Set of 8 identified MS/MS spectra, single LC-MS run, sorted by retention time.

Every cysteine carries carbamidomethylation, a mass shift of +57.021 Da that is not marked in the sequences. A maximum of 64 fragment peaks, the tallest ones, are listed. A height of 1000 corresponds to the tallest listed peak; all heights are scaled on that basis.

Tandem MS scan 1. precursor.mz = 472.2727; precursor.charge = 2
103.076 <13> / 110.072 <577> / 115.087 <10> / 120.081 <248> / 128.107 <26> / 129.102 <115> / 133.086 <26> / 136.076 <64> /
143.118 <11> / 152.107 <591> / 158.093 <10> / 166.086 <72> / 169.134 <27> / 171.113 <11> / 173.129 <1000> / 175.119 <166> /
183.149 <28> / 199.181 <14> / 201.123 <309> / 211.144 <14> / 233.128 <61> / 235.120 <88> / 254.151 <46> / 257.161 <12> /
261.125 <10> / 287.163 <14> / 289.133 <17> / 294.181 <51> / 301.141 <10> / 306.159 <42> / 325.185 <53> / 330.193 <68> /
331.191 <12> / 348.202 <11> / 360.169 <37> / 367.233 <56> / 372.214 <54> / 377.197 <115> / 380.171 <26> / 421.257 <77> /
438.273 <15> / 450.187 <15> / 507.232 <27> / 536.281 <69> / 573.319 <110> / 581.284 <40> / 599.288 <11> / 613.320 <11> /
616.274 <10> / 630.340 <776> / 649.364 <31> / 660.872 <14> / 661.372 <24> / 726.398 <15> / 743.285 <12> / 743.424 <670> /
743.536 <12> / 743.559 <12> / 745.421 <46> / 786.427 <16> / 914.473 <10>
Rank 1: SLLGK[Crotonyl]AMR
Assignment confidence: 99%
Other contenders: n/a
Peak identities:
| m/z | ion |
|---|---|
| 143.118 | internal LG-CO |
| 158.093 | y1-NH3 |
| 171.113 | internal LG |
| 173.129 | a2 |
| 175.119 | y1 |
| 201.123 | b2 |
| 254.151 | internal GK[Crotonyl] |
| 287.163 | y4^2+ |
| 289.133 | y2-NH3 |
| 306.159 | y2 |
| 325.185 | internal GK[Crotonyl]A |
| 360.169 | y3-NH3 |
| 367.233 | internal LGK[Crotonyl] |
| 372.214 | y6^2+ |
| 377.197 | y3 |
| 438.273 | internal LGK[Crotonyl]A |
| 573.319 | y4 |
| 630.340 | y5 |
| 726.398 | y6-NH3 |
| 743.424 | y6 |

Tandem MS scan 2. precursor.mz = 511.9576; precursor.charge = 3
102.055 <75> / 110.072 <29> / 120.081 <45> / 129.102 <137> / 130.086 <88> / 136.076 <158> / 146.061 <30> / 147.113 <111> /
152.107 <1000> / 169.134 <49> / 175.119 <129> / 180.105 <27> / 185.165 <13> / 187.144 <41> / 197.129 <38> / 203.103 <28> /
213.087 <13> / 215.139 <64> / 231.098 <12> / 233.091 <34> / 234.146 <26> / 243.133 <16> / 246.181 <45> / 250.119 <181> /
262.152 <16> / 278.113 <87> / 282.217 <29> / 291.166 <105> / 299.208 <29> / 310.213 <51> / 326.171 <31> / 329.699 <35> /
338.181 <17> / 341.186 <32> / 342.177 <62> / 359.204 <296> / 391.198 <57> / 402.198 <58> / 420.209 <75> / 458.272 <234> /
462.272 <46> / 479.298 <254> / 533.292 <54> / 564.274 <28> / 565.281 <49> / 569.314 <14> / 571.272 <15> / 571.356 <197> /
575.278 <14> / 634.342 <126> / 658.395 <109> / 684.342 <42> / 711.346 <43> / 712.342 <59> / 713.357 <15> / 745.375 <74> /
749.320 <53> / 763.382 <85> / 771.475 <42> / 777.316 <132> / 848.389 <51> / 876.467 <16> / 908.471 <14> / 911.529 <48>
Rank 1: KGIYK[Crotonyl]LETIEGSK
Assignment confidence: 98%
Other contenders: n/a
Peak identities:
| m/z | ion |
|---|---|
| 102.055 | E immonium |
| 129.102 | y1-H2O |
| 130.086 | y1-NH3 |
| 136.076 | Y immonium |
| 147.113 | y1 |
| 234.146 | y2 |
| 291.166 | y3 |
| 299.208 | b3 |
| 329.699 | b5^2+ |
| 402.198 | y4-H2O |
| 420.209 | y4 |
| 462.272 | b4 |
| 533.292 | y5 |
| 634.342 | y6 |
| 658.395 | b5 |
| 745.375 | y7-H2O |
| 763.382 | y7 |
| 771.475 | b6 |
| 876.467 | y8 |

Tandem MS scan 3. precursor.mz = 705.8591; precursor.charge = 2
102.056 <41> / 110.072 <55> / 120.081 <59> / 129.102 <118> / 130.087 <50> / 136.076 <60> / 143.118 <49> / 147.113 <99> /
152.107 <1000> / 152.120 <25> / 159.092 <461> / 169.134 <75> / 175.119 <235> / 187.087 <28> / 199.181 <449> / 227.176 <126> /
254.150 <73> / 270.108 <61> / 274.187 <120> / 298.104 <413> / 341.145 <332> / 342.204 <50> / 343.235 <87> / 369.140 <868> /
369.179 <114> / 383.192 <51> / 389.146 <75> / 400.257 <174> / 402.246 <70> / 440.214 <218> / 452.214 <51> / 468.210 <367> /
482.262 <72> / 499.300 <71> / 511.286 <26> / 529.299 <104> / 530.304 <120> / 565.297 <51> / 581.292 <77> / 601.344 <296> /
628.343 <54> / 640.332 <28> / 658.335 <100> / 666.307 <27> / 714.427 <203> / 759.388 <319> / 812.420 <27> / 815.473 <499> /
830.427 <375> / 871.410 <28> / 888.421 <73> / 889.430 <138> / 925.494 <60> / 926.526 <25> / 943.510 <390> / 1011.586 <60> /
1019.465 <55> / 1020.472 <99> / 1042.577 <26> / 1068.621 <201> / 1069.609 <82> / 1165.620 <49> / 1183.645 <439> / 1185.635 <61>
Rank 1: [Gln->pyro-Glu]-QDAAVLATEEGK[Crotonyl]K
Assignment confidence: 99%
Other contenders: n/a
Peak identities:
| m/z | ion |
|---|---|
| 102.056 | E immonium |
| 129.102 | y1-H2O |
| 130.087 | y1-NH3 |
| 147.113 | y1 |
| 270.108 | a3 |
| 298.104 | b3 |
| 341.145 | a4 |
| 343.235 | y2 |
| 369.140 | b4 |
| 383.192 | internal EGK[Crotonyl] |
| 400.257 | y3 |
| 440.214 | a5 |
| 468.210 | b5 |
| 511.286 | y4-H2O |
| 529.299 | y4 |
| 581.292 | b6 |
| 640.332 | y5-H2O |
| 658.335 | y5 |
| 759.388 | y6 |
| 812.420 | y7-H2O |
| 830.427 | y7 |
| 925.494 | y8-H2O |
| 943.510 | y8 |
| 1042.577 | y9 |

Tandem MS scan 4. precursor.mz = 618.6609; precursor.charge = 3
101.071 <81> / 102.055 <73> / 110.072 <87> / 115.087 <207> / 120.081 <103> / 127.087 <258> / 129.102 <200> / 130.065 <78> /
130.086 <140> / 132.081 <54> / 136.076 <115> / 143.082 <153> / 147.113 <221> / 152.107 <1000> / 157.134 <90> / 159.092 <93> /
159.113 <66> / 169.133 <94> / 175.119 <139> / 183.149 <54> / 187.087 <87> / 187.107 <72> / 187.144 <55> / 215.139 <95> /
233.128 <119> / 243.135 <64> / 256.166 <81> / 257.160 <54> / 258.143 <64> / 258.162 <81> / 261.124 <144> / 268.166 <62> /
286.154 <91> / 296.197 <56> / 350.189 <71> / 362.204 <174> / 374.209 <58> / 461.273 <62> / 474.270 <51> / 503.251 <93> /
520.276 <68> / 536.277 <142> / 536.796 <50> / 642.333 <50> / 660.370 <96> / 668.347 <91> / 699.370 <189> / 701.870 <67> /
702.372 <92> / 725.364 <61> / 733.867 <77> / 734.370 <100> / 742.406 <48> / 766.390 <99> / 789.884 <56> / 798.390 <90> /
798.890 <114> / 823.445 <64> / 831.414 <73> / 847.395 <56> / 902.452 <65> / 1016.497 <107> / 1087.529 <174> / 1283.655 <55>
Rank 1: VWSVVK[Crotonyl]ANAYGHGIER
Assignment confidence: 99%
Other contenders: n/a
Peak identities:
| m/z | ion |
|---|---|
| 102.055 | E immonium |
| 110.072 | H immonium |
| 136.076 | Y immonium |
| 159.092 | W immonium |
| 175.119 | y1 |
| 258.162 | a2 |
| 286.154 | b2 |
| 474.270 | y4 |
| 642.333 | y11^2+ |
| 668.347 | y6 |
| 831.414 | y7 |
| 902.452 | y8 |
| 1016.497 | y9 |
| 1087.529 | y10 |
| 1283.655 | y11 |

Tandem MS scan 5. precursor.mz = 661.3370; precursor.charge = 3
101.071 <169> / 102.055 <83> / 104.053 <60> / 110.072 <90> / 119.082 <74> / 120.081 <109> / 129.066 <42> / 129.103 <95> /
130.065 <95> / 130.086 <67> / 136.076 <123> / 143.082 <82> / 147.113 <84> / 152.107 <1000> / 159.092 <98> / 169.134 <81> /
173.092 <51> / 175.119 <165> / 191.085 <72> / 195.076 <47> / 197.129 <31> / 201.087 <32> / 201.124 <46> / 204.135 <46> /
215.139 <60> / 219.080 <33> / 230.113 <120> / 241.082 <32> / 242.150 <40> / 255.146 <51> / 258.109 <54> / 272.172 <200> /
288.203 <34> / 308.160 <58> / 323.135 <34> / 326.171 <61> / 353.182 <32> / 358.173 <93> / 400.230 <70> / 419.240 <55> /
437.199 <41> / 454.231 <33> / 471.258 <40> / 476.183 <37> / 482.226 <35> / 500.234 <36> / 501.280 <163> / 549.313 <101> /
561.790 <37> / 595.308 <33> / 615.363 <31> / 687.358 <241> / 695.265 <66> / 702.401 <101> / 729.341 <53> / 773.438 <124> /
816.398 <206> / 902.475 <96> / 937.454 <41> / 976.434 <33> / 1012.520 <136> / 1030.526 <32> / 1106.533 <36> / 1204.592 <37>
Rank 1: TQQIEELQK[Crotonyl]EWTQPR
Assignment confidence: 99%
Other contenders: n/a
Peak identities:
| m/z | ion |
|---|---|
| 101.071 | Q immonium |
| 102.055 | E immonium |
| 159.092 | W immonium |
| 175.119 | y1 |
| 230.113 | b2 |
| 255.146 | y2-NH3 |
| 272.172 | y2 |
| 358.173 | b3 |
| 400.230 | y3 |
| 454.231 | b4-NH3 |
| 471.258 | b4 |
| 500.234 | internal QIEE |
| 501.280 | y4 |
| 561.790 | y8-H2O^2+ |
| 687.358 | y5 |
| 729.341 | b6 |
| 816.398 | y6 |
| 1012.520 | y7 |

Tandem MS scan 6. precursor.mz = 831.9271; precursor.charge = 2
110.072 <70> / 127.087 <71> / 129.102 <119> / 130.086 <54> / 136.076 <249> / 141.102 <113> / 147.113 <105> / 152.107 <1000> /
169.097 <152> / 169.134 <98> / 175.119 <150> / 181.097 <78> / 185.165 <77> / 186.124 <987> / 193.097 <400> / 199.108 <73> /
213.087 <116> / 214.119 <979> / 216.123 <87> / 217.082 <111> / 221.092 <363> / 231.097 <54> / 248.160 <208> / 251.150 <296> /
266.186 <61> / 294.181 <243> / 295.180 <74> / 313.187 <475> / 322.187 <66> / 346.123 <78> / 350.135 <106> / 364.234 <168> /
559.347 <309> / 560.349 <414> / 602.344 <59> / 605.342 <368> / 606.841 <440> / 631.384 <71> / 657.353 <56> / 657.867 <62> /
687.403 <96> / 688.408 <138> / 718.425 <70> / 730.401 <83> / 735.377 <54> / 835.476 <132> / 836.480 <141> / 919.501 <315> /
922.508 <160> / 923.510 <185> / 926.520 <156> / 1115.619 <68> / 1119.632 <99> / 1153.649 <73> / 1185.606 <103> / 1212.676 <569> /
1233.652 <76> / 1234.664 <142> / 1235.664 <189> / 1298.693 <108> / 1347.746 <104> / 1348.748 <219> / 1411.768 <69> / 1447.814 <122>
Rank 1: GYETPK[Crotonyl]SNLPSVFR
Assignment confidence: 99%
Other contenders: n/a
Peak identities:
| m/z | ion |
|---|---|
| 136.076 | Y immonium |
| 175.119 | y1 |
| 193.097 | a2 |
| 221.092 | b2 |
| 322.187 | y2 |
| 350.135 | b3 |
| 605.342 | y5 |
| 606.841 | y10^2+ |
| 718.425 | y6 |
| 919.501 | y8 |
| 1115.619 | y9 |
| 1212.676 | y10 |

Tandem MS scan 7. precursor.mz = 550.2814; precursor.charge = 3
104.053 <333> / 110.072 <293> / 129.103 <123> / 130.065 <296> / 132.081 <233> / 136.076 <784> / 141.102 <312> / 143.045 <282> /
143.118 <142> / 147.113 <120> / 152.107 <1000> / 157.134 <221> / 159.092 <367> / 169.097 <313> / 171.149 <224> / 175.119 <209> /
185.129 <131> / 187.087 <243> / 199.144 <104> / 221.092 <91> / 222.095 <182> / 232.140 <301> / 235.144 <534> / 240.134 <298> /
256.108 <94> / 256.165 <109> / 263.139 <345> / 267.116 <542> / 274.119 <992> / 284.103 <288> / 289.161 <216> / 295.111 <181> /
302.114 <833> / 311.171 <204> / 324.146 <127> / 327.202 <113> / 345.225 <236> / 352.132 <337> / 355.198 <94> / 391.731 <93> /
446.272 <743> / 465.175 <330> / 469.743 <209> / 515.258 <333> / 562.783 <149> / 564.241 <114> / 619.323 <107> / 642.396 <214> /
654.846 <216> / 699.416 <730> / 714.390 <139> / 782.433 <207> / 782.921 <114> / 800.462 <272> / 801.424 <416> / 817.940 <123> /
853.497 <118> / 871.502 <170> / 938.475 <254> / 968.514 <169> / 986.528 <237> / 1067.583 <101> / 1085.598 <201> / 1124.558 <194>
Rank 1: DWYVVDATGK[Crotonyl]TLGR
Assignment confidence: 99%
Other contenders: n/a
Peak identities:
| m/z | ion |
|---|---|
| 136.076 | Y immonium |
| 159.092 | W immonium |
| 171.149 | internal VV-CO |
| 175.119 | y1 |
| 199.144 | internal VV |
| 232.140 | y2 |
| 235.144 | internal YV-CO |
| 263.139 | internal YV |
| 274.119 | a2 |
| 284.103 | b2-H2O |
| 302.114 | b2 |
| 345.225 | y3 |
| 355.198 | internal TGK[Crotonyl] |
| 391.731 | y7-H2O^2+ |
| 446.272 | y4 |
| 465.175 | b3 |
| 564.241 | b4 |
| 642.396 | y5 |
| 699.416 | y6 |
| 800.462 | y7 |
| 853.497 | y8-H2O |
| 871.502 | y8 |
| 968.514 | y9-H2O |
| 986.528 | y9 |
| 1067.583 | y10-H2O |
| 1085.598 | y10 |

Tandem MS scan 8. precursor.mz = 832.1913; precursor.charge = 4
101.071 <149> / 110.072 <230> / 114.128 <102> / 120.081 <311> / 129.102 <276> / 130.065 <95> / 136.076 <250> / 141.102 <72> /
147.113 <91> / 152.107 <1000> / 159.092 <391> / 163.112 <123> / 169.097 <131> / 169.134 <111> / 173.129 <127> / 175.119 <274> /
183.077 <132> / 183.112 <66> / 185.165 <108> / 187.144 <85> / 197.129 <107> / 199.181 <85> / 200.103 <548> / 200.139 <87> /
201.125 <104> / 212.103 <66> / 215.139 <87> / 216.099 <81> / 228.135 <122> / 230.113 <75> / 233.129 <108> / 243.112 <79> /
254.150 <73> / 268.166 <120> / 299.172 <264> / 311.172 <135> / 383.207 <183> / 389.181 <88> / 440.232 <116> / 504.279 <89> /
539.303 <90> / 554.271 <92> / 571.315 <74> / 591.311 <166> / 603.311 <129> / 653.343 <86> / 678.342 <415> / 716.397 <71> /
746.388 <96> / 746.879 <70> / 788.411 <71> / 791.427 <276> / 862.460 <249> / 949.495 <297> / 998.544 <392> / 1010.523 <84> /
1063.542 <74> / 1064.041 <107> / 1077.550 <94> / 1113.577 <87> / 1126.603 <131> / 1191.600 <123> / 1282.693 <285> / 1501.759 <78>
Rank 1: AQVINTNSLSLITQNNINK[Crotonyl]NQSALSSSIER
Assignment confidence: 90%
Other contenders: n/a
Peak identities:
| m/z | ion |
|---|---|
| 101.071 | Q immonium |
| 175.119 | y1 |
| 183.077 | b2-NH3 |
| 200.103 | b2 |
| 299.172 | b3 |
| 504.279 | y4 |
| 591.311 | y5 |
| 678.342 | y6 |
| 791.427 | y7 |
| 862.460 | y8 |
| 949.495 | y9 |
| 1010.523 | b10-H2O |
| 1077.550 | y10 |
| 1191.600 | y11 |
| 1501.759 | y13 |

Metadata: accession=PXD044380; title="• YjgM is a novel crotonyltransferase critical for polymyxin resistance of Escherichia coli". Sample organism: Escherichia coli. The study asks whether lysine crotonylation occurs in Escherichia coli and how the crotonyltransferase YjgM affects polymyxin resistance through crotonylation of PmrA. Crotonylated peptides were enriched from whole-cell protein digests and analysed by LC-MS/MS. Only one wild-type run is deposited here. Protein cleavage by trypsin. Peptides were fragmented with HCD and the spectra were recorded on Q Exactive.